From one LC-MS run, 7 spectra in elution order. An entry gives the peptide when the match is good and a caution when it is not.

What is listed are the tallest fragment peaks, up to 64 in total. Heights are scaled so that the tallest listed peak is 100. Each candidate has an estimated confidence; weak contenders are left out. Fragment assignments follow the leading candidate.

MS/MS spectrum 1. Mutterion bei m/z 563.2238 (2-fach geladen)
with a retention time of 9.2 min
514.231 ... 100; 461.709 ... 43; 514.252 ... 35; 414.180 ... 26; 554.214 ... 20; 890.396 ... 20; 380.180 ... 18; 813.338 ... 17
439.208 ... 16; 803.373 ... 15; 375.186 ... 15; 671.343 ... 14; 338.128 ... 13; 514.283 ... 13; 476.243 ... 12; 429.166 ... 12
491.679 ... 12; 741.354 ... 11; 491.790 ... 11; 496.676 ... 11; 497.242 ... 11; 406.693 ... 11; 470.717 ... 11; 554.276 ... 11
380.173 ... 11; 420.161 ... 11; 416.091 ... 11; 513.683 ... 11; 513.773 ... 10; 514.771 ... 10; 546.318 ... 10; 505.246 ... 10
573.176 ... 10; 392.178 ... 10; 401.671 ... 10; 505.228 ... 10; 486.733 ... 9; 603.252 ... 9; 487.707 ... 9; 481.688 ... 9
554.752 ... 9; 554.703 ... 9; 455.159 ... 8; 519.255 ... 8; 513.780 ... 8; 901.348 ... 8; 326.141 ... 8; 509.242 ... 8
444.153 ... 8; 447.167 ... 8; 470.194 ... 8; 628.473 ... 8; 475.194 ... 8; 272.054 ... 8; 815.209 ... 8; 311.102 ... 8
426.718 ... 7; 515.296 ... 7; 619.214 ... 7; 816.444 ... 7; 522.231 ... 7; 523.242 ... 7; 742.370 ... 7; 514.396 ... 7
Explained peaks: 573.18 -> y4, 901.35 -> y7, 326.14 -> b3, 429.17 -> b7²⁺, 475.19 -> y4-H3PO4, 603.25 -> y5-H3PO4, 803.37 -> y7-H3PO4, 890.40 -> y8-H3PO4, 380.18 -> b7-H3PO4²⁺, 420.16 -> b7-H2O²⁺, 461.71 -> b8-H3PO4²⁺, 514.23 -> p-H3PO4²⁺, 554.21 -> p-H2O²⁺, 554.70 -> p-NH3²⁺
Peptide matches:
1) HSTVQHS[Phospho]YS [0.95]
PTMs: phosphorylation on S7
Explained intensity: 35%
Residues the ladder does not order: H1-S2, V4-Q5, H6-S7, Y8-S9

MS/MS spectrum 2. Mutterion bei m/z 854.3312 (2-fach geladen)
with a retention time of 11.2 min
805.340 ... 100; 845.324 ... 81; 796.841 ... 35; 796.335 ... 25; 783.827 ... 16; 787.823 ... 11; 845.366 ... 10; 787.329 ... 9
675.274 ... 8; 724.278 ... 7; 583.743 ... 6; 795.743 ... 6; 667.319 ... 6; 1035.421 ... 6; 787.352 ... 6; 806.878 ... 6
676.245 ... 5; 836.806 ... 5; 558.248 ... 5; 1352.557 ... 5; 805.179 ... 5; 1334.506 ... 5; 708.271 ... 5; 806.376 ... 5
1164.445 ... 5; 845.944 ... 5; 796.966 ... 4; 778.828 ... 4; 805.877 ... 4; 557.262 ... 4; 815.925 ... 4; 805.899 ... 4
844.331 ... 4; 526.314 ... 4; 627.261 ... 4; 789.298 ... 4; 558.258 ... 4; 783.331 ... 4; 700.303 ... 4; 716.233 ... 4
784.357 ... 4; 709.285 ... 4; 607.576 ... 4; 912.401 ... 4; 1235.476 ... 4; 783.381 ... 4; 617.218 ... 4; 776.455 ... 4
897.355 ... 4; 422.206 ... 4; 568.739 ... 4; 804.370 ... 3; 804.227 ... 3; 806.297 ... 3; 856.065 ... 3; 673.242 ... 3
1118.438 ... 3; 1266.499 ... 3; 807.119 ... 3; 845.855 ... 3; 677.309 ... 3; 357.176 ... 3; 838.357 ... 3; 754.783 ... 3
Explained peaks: nothing assigned
Peptide matches: unidentified

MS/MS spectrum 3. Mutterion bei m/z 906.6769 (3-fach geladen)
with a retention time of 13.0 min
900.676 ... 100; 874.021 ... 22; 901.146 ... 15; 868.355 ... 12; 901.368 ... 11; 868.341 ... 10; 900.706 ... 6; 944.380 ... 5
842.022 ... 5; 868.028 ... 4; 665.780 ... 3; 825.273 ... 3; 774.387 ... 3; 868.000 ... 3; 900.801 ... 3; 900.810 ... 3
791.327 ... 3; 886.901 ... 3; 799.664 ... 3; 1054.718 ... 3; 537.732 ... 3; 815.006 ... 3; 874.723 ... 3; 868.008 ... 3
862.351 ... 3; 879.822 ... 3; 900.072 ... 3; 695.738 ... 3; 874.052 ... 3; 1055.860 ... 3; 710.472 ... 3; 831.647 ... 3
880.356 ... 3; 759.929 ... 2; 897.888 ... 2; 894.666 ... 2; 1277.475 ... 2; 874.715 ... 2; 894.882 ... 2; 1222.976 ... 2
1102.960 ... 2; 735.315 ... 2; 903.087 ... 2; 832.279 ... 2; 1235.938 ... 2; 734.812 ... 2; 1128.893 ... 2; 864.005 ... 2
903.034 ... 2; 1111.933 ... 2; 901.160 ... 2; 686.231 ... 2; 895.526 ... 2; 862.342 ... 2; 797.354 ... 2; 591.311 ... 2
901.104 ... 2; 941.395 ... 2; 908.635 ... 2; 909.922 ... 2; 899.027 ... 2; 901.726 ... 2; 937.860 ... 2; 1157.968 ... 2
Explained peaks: nothing assigned
Peptide matches: no reliable match

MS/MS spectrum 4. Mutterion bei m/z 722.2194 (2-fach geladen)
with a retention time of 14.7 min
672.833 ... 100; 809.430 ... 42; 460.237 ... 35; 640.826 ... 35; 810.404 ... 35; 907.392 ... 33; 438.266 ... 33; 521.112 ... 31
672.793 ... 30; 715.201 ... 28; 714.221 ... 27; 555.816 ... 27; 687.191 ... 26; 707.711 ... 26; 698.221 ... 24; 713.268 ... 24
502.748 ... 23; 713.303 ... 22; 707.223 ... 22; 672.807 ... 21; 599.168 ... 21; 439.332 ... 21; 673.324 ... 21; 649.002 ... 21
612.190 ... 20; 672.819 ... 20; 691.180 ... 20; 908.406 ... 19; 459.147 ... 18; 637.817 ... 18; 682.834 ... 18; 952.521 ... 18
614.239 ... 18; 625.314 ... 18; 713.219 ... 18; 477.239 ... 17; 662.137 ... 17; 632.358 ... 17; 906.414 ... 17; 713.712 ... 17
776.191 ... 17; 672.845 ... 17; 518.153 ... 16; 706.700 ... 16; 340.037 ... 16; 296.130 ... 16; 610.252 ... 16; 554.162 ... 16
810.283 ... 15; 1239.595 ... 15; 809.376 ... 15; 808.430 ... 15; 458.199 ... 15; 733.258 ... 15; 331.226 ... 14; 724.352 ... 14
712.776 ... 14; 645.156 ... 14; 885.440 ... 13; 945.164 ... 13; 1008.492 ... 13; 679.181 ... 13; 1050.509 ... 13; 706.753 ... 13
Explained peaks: nothing assigned
Peptide matches: not identified

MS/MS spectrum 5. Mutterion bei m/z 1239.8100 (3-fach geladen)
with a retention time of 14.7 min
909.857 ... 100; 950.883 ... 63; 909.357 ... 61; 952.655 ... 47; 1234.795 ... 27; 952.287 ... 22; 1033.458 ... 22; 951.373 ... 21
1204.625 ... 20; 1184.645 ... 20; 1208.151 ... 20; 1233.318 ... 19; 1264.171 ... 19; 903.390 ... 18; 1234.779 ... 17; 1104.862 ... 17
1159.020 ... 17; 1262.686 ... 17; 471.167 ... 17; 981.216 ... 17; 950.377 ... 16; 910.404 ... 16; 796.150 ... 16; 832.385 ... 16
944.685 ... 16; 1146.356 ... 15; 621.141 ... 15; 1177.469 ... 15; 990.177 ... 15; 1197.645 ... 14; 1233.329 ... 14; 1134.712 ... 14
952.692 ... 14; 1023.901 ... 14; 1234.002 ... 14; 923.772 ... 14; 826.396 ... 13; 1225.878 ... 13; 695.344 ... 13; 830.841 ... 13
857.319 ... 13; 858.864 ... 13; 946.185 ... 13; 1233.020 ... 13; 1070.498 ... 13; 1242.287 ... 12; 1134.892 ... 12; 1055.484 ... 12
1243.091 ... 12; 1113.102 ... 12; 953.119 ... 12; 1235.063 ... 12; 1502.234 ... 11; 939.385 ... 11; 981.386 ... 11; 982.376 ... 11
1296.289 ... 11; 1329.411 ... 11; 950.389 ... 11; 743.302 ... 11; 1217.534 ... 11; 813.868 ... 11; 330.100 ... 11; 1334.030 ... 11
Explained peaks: nothing assigned
Peptide matches: not identified

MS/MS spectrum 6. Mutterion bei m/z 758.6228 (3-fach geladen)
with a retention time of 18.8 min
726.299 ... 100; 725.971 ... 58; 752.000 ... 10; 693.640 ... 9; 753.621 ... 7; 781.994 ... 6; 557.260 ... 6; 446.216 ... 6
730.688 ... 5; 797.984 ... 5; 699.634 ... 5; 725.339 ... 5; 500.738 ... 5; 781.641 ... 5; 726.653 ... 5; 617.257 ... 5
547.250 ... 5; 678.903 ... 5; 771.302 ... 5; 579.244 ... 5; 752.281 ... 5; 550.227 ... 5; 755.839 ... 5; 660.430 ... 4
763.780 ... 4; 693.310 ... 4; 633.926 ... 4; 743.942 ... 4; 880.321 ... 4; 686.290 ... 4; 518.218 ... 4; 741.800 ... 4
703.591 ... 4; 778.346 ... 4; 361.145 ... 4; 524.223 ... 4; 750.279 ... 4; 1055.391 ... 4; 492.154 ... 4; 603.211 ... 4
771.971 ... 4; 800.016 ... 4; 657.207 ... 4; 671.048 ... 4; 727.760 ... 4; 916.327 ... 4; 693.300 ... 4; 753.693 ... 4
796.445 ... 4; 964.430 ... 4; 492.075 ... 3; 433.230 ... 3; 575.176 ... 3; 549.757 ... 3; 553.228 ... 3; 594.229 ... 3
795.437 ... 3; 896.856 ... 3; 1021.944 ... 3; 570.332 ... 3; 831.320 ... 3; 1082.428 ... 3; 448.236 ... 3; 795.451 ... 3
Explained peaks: 446.22 -> y4, 549.76 -> y10²⁺, 492.15 -> b4, 657.21 -> b11²⁺, 778.35 -> y15-H3PO4²⁺, 1055.39 -> b19-H2O²⁺, 725.97 -> p-H3PO4³⁺, 726.30 -> p-H3PO4³⁺ isotope
Peptide matches:
1) [Gln->pyro-Glu]-QRGS[Phospho]ETGSET[Phospho]HESDLAPSDK [0.30]
2) [Gln->pyro-Glu]-QRGS[Phospho]ETGS[Phospho]ETHESDLAPSDK [0.30]
3) [Gln->pyro-Glu]-QRGS[Phospho]ET[Phospho]GSETHESDLAPSDK [0.15]
4) [Gln->pyro-Glu]-QRGS[Phospho]ETGSETHES[Phospho]DLAPSDK [0.10]
Localization is not certain.

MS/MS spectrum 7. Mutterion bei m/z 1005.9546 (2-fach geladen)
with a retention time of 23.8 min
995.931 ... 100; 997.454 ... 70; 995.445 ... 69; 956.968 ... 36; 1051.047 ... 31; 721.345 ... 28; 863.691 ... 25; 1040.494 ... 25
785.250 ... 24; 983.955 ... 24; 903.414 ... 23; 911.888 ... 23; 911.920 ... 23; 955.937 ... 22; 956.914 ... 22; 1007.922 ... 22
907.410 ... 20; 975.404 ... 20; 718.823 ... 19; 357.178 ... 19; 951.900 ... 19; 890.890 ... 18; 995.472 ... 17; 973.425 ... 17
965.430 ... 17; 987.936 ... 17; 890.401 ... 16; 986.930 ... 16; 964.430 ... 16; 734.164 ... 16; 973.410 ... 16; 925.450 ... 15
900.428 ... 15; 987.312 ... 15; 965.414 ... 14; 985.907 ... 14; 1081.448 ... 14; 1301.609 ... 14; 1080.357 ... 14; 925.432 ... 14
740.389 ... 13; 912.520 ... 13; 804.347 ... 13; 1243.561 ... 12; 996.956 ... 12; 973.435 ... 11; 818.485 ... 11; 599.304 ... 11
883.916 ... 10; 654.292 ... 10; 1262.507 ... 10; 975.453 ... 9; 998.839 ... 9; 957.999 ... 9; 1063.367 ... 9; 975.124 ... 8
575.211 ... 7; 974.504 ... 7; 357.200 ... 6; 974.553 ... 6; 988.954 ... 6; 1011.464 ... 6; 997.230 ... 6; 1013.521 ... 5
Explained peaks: nothing assigned
Peptide matches: unknown

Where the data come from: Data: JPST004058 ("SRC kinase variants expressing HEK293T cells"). The analysed material came from Homo sapiens. HEK293T cells expressing GFP-fused SRC kinase domain variants were compared with GFP-only control cells. Phosphopeptides were enriched and analysed by phosphoproteomics to study the effects of the variants. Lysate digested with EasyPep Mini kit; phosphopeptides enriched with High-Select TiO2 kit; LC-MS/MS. Digest: trypsin.